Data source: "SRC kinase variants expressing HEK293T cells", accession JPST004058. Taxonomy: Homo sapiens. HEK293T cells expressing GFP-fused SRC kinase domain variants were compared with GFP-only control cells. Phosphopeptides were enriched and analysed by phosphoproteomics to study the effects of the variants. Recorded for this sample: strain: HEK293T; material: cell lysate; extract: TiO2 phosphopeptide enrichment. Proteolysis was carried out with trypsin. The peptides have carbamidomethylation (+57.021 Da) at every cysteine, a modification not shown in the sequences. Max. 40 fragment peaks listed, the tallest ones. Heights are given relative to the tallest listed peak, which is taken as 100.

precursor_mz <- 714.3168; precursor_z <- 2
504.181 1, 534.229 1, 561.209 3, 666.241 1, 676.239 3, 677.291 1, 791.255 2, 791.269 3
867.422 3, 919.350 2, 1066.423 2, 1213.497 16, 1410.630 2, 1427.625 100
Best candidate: TIFFKDDGNY(ph)K (very high)
Molecular formula: C63H91N14O22P
Precursor error: +1.4 ppm
Cleavages seen: 7 of 10
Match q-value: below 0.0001
Organism: Aequorea victoria
Measured neutral mass: 1426.619 Da
Stretches of unproven order: T1-I2, N9-K11
Annotated peaks:
504.181 1 (y(3)), 534.229 1 (?), 561.209 3 (y(4)), 666.241 1 (?), 676.239 3 (y(5)), 677.291 1 (?), 791.255 2 (y(6)), 791.269 3 (?)
867.422 3 (b(7)), 919.350 2 (y(7)), 1066.423 2 (y(8)), 1213.497 16 (y(9)), 1410.630 2 (?), 1427.625 100 (precursor)